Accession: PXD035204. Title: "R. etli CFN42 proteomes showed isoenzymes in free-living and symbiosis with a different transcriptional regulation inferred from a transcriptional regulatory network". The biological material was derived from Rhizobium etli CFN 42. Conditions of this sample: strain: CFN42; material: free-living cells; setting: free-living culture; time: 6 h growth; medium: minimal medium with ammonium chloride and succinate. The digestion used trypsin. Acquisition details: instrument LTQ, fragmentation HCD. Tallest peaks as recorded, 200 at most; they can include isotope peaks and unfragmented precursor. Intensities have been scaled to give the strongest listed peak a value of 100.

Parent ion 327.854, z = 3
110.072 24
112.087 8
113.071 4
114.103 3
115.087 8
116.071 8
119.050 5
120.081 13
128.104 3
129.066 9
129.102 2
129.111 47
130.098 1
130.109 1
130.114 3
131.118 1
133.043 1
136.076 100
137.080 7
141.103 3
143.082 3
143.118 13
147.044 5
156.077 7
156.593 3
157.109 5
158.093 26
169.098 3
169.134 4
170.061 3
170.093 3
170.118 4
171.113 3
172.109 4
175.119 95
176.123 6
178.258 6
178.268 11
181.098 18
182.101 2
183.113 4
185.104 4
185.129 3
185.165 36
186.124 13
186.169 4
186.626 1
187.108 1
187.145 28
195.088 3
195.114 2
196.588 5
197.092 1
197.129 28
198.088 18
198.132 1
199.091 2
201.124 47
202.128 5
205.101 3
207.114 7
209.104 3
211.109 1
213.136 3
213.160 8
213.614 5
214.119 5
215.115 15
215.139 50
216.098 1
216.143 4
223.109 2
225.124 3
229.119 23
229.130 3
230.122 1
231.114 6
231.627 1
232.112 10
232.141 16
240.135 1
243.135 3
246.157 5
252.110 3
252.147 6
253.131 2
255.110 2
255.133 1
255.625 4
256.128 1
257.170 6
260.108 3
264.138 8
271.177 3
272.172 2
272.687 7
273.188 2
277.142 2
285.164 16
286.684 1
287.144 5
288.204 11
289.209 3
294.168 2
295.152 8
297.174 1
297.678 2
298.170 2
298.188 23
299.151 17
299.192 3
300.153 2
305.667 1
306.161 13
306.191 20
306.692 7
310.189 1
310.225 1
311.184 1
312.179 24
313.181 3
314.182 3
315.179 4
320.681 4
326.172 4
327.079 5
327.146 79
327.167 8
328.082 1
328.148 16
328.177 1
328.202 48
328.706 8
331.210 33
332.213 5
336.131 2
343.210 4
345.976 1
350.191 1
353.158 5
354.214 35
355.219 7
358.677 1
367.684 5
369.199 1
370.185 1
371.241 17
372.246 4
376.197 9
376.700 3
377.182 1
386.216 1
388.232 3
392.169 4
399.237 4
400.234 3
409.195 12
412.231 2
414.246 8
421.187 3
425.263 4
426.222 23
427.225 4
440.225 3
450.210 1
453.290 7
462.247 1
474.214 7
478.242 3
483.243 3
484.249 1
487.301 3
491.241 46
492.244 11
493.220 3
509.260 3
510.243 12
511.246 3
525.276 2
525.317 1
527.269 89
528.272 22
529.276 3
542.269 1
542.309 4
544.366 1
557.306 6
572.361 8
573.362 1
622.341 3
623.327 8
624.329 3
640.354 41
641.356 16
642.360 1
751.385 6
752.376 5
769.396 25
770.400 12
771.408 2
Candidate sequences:
1. IVEITNHR, 0.99
Mods: none | Theoretical neutral mass: 980.5403 Da | Backbone bonds with an ion: 6 of 7 | Protein: Thioredoxin reductase (RHE_PC00052, Q2K199) | Organism: Rhizobium etli | Observed mass: 980.540 Da | Residues the ladder does not order: I1-V2
Labelled peaks:
* 110.072 = immonium H
* 112.087 = immonium R-NH3
* 156.593 = y2^2
* 157.109 = y1-H2O
* 158.093 = y1-NH3
* 175.119 = y1
* 176.123 = y1 13C
* 185.165 = a2
* 186.169 = a2 13C
* 205.101 = y3-NH3^2
* 213.160 = b2
* 213.614 = y3^2
* 255.133 = y4-H2O^2
* 255.625 = y4-NH3^2
* 256.128 = y4-NH3^2 13C
* 264.138 = y4^2
* 294.168 = y2-H2O
* 295.152 = y2-NH3
* 312.179 = y2
* 313.181 = y2 13C
* 320.681 = y5^2
* 353.158 = internal TNH
* 376.197 = y6-H2O^2
* 376.700 = y6-H2O^2 13C
* 409.195 = y3-NH3
* 426.222 = y3
* 427.225 = y3 13C
* 509.260 = y4-H2O
* 510.243 = y4-NH3
* 511.246 = y4-NH3 13C
* 527.269 = y4
* 528.272 = y4 13C
* 529.276 = y4 13C2
* 622.341 = y5-H2O
* 623.327 = y5-NH3
* 624.329 = y5-NH3 13C
* 640.354 = y5
* 641.356 = y5 13C
* 642.360 = y5 13C2
* 751.385 = y6-H2O
* 752.376 = y6-NH3
* 769.396 = y6
* 770.400 = y6 13C
* 771.408 = y6 13C2